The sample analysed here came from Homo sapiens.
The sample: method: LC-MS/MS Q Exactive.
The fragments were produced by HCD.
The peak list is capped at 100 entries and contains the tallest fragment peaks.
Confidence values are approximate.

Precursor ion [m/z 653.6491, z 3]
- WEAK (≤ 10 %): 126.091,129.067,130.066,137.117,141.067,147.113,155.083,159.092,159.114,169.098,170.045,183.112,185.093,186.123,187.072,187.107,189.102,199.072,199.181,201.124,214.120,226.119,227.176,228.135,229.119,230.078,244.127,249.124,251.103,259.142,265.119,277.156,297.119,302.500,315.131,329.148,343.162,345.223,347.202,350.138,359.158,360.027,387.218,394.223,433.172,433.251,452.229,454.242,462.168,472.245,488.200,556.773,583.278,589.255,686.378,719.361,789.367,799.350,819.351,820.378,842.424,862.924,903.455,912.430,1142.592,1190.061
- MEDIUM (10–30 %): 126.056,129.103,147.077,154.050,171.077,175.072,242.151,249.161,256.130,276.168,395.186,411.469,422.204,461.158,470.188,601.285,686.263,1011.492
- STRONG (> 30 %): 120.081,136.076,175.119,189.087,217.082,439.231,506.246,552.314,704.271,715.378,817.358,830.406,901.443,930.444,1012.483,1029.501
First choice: SEEDKDIIQADYLYTR
Probability correct: 0.99
Next best: -
Formula: C85H131N21O32 | Monoisotopic mass: 1957.9269 Da | Precursor error: -0.7 ppm | Bonds covered: 11 of 15 | From protein: Protein adenylyltransferase FICD (FICD, Q9BVA6) | Species: Homo sapiens | Neutral mass: 1957.925 Da
Fragment matches: 175.119: y1, 276.168: y2, 439.231: y3, 552.314: y4, 715.378: y5, 830.406: y6, 901.443: y7, 1029.501: y8, 1142.592: y9, 217.082: b2, 704.271: b6, 817.358: b7, 930.444: b8, 259.142: y2-NH3, 422.204: y3-NH3, 1011.492: y8-H2O, 1012.483: y8-NH3, 506.246: y8-H2O(2+), 862.924: y14-H2O(2+), 199.072: b2-H2O, 686.263: b6-H2O, 799.350: b7-H2O, 912.430: b8-H2O, 189.087: a2, 789.367: a7, 187.072: internal-AD, 199.181: internal-II-CO, 201.124: internal-DI-CO, 227.176: internal-II, 229.119: internal-DI, 242.151: internal-IQ, 249.161: internal-YL-CO, 265.119: internal-YT, 277.156: internal-YL, 315.131: internal-QAD, 350.138: internal-ADY, 359.158: internal-DKD, 488.200: internal-EDKD, 136.076: imm(Y)